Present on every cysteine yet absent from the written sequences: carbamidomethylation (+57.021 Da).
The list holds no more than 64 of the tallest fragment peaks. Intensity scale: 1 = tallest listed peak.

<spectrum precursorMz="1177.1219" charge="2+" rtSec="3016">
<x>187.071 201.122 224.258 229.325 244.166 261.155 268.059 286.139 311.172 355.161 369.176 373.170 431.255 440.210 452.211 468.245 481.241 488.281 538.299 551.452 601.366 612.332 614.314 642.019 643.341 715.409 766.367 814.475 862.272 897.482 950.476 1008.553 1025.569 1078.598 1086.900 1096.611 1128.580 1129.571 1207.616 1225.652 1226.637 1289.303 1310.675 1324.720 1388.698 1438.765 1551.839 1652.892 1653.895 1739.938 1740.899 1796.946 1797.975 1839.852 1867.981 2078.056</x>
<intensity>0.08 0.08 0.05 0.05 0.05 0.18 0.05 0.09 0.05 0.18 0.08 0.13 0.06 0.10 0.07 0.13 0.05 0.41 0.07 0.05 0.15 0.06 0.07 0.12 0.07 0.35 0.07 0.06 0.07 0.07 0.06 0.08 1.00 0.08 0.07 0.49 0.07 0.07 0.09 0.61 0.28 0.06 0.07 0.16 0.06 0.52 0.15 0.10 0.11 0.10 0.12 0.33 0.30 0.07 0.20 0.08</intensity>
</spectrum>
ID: GEVSIAGSTINVEAPNVNIGGLGGK
How sure: 99%
Also possible: n/a
Elemental formula: C100H169N29O36
Theoretical neutral mass: 2352.2285 Da
Mass error: +0.3 ppm
Share of listed intensity explained: 71%
Bond coverage: 19 of 24
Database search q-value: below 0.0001
Neutral mass: 2352.229 Da
Ion assignments: 261.155 y(3), 431.255 y(5), 488.281 y(6), 601.366 y(7), 715.409 y(8), 814.475 y(9), 1025.569 y(11), 1096.611 y(12), 1225.652 y(13), 1324.720 y(14), 1438.765 y(15), 1551.839 y(16), 1652.892 y(17), 1739.938 y(18), 1796.946 y(19), 1867.981 y(20), 187.071 b(2), 286.139 b(3), 373.170 b(4), 614.314 b(7), 1128.580 b(12), 1008.553 y(11)-NH3, 355.161 b(4)-H2O, 468.245 b(5)-H2O, 201.122 int SI, 311.172 int PNV, 538.299 int PNVNI, 1653.895 y(17) iso1

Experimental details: This one is from Canis lupus lupus. Recorded for this sample: material: periodontal ligament stem cells. The proteins had been digested by trypsin. The peptides were measured on Q Exactive.